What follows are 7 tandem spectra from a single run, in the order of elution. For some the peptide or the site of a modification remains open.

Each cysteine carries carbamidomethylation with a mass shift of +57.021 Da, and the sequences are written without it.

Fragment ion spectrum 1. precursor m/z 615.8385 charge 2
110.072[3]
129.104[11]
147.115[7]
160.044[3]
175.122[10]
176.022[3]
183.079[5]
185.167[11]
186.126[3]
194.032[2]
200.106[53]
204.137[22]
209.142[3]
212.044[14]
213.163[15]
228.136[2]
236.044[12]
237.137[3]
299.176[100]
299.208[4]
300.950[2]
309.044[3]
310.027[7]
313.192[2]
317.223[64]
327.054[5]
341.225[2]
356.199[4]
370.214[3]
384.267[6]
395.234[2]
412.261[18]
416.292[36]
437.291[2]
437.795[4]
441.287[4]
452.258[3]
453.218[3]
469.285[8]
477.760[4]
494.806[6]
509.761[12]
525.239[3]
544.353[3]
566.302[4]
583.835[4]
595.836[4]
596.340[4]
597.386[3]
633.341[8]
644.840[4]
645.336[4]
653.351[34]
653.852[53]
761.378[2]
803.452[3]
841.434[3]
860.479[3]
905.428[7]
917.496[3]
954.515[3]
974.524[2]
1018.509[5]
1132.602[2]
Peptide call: VLIGSHVSM[Oxidation]SGK
Estimated confidence: fair, 80%
Competing matches: VLLGSHVSM[Oxidation]SGK - speculative, 10%
Peak identities for the leading candidate: y1 (147.115), y2 (204.137), y5 (525.239), y7 (761.378), y9 (905.428), y9²⁺ (453.218), y10 (1018.509), y10²⁺ (509.761), y11²⁺ (566.302), b2 (213.163), y1-H2O (129.104), y2-H2O (186.126), y10-CH4SO (954.515), y10-CH4SO²⁺ (477.760), a2 (185.167), p-CH4SO²⁺ (583.835), imm H (110.072)

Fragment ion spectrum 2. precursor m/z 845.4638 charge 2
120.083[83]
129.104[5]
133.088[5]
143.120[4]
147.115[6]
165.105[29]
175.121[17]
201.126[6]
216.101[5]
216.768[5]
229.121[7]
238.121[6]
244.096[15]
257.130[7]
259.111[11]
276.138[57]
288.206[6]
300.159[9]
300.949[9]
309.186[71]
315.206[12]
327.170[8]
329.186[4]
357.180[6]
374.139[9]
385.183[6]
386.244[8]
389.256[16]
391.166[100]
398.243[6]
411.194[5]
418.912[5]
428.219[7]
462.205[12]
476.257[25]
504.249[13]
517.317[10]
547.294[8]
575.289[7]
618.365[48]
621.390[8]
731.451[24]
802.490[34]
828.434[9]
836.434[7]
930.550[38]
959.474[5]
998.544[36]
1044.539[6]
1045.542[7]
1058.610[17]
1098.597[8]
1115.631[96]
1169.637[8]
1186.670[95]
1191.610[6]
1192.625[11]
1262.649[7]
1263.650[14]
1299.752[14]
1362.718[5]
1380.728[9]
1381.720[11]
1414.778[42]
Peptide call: FQDIAGQQAITQTLR
Estimated confidence: firm, 99%
Peak identities: y1 (175.121), y2 (288.206), y3 (389.256), y4 (517.317), y5 (618.365), y6 (731.451), y7 (802.490), y8 (930.550), y9 (1058.610), y10 (1115.631), y11 (1186.670), y12 (1299.752), y13 (1414.778), b2 (276.138), b3 (391.166), b4 (504.249), b5 (575.289), b9 (959.474), y10-NH3 (1098.597), y11-NH3 (1169.637), b2-NH3 (259.111), b3-NH3 (374.139), a4 (476.257), a5 (547.294), internal-DI-CO (201.126), internal-QD-CO (216.101), internal-DI (229.121), internal-QD (244.096), internal-QQ (257.130), internal-DIA (300.159), internal-QDI (357.180), internal-QDIA (428.219), imm F (120.083)

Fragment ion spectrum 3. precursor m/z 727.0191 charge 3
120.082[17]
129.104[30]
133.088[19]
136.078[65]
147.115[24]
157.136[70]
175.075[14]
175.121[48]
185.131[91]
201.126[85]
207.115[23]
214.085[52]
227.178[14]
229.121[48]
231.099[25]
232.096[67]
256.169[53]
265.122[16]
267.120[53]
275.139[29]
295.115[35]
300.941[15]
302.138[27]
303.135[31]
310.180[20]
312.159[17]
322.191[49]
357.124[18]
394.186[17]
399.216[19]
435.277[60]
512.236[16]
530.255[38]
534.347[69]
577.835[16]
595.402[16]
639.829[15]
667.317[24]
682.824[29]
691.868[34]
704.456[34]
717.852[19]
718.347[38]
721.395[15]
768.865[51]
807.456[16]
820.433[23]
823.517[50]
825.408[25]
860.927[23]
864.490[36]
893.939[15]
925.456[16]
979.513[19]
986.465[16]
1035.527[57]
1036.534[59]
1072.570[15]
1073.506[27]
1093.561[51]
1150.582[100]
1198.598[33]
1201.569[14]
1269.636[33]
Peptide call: DLTEAITAYQSGYVHMHSR
Estimated confidence: good, 90%
Peak identities: y1 (175.121), y3 (399.216), y5 (667.317), y8 (986.465), y9 (1073.506), y10 (1201.569), y11²⁺ (682.824), y12²⁺ (718.347), y13²⁺ (768.865), y15²⁺ (860.927), y16²⁺ (925.456), b2 (229.121), b5 (530.255), b15²⁺ (825.408), b3-H2O (312.159), b5-H2O (512.236), a2 (201.126), internal-TEA (302.138), imm Y (136.078)
Likely also present: ALAYSQSYFIYK, charge 2, m/z 727.38; its peaks: y1 (147.115), b2 (185.131), b3 (256.169), y2 (310.180), y6 (820.433), y8 (1035.527), y9 (1198.598), y10 (1269.636)

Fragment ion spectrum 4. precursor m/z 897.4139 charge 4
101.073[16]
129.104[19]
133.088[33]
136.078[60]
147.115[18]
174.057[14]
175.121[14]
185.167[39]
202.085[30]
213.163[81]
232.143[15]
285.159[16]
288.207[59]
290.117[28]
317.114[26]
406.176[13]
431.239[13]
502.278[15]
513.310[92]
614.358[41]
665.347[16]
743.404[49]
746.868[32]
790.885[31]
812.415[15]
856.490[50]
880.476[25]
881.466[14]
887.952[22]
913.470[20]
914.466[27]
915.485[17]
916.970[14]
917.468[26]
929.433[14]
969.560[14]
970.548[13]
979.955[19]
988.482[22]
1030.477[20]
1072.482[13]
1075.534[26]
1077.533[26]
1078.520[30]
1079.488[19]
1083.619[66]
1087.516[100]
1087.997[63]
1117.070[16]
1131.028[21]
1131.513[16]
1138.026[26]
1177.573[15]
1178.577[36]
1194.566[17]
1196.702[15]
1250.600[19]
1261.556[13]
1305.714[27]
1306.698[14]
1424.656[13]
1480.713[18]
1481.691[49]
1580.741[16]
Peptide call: QGVSPEM[Oxidation]YYQLTNTTEEDLHKQMEEDADIR
Estimated confidence: good, 90%
Peak identities: y1 (175.121), y2 (288.207), y15²⁺ (929.433), y16²⁺ (979.955), y17²⁺ (1030.477), y19²⁺ (1138.026), y20²⁺ (1194.566), y26³⁺ (1072.482), b3 (285.159), a1 (101.073), imm Y (136.078)
Likely also present: VLVGGGMTYTFYAAQGR, charge 2, m/z 895.96; its peaks: b2 (213.163), y2 (232.143), y4 (431.239), y5 (502.278), y6 (665.347), y7 (812.415), y8 (913.470), y10 (1177.573)

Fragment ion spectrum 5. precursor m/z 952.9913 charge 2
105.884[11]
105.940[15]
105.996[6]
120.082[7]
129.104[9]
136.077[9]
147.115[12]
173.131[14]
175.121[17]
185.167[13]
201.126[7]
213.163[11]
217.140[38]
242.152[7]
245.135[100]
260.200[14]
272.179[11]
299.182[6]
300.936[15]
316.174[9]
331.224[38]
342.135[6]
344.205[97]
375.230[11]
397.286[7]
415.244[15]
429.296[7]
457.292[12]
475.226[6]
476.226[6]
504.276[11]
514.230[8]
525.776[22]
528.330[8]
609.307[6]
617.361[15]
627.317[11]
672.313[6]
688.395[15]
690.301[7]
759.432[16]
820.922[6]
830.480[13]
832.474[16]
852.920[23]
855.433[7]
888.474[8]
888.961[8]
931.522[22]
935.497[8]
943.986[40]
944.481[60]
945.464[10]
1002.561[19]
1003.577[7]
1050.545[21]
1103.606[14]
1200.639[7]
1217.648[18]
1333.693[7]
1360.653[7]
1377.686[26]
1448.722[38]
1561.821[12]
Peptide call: ENAAQIIDYVVENDRR
Estimated confidence: good, 90%
Peak identities: y1 (175.121), y2 (331.224), y8 (1050.545), y8²⁺ (525.776), y15²⁺ (888.474), b5 (514.230), b6 (627.317), b8 (855.433), y5-NH3 (672.313), b6-H2O (609.307), p-H2O²⁺ (943.986), p-NH3²⁺ (944.481), imm Y (136.077)

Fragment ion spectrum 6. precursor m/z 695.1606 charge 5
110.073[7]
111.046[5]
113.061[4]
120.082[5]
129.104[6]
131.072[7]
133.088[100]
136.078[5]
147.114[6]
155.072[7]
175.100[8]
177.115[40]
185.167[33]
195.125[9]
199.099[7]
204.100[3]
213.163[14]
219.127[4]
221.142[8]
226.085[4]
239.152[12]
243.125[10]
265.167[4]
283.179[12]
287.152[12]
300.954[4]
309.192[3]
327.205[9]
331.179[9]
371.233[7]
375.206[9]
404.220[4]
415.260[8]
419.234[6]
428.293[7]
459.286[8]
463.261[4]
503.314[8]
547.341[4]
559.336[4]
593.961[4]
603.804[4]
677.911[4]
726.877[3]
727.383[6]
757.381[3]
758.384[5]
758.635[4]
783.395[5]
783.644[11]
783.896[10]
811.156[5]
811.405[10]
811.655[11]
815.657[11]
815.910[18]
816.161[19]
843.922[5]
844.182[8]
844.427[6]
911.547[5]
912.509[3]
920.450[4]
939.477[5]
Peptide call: VLETFDQEKIDYIVHQMAMAGLDQHMPLAK
Estimated confidence: tentative, 60%
Competing matches: another sequence or form - tentative, 40%
Peak identities: y1 (147.114), y4 (428.293), y5 (559.336), y8 (939.477), y14²⁺ (757.381), b2 (213.163), y1-H2O (129.104), y7-NH3²⁺ (404.220), a2 (185.167), imm H (110.073), imm F (120.082), imm Y (136.078)

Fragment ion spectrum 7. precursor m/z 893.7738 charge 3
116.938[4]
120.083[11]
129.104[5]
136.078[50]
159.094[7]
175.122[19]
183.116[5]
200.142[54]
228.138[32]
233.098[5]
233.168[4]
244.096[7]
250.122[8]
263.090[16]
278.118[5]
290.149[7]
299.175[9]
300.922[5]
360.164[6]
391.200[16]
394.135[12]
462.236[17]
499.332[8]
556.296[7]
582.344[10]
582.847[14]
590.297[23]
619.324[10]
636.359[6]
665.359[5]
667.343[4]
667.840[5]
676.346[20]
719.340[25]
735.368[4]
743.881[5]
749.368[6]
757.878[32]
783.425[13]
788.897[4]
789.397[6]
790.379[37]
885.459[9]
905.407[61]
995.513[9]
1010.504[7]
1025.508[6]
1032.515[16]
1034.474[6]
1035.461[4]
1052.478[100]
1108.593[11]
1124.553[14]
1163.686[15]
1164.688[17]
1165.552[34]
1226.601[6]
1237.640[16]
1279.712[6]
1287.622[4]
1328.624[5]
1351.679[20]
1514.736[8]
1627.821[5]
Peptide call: NIATVHFPDIENYLFDAEQATDR
Estimated confidence: firm, 99%
Peak identities: y1 (175.122), y2 (290.149), y3 (391.200), y4 (462.236), y5 (590.297), y6 (719.340), y7 (790.379), y8 (905.407), y9 (1052.478), y10 (1165.552), y11 (1328.624), y21²⁺ (1226.601), b2 (228.138), b3 (299.175), b6 (636.359), b7 (783.425), b9 (995.513), b10 (1108.593), b11 (1237.640), b11²⁺ (619.324), b12 (1351.679), b12²⁺ (676.346), b13 (1514.736), b13²⁺ (757.878), b14 (1627.821), y9-H2O (1034.474), y9-NH3 (1035.461), b12-H2O²⁺ (667.343), b13-NH3²⁺ (749.368), a2 (200.142), internal-EN (244.096), internal-NY-CO (250.122), internal-NY (278.118), imm F (120.083), imm Y (136.078), b12-H2O²⁺ 13C (667.840)

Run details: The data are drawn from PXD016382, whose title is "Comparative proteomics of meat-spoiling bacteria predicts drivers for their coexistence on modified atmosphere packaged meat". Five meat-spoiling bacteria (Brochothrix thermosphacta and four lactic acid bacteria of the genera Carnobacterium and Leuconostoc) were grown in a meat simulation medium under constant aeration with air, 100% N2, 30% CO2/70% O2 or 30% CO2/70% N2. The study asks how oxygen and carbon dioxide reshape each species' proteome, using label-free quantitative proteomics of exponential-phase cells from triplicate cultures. enzyme=trypsin. Fragmentation was carried out by HCD, with Q Exactive HF-X as the instrument.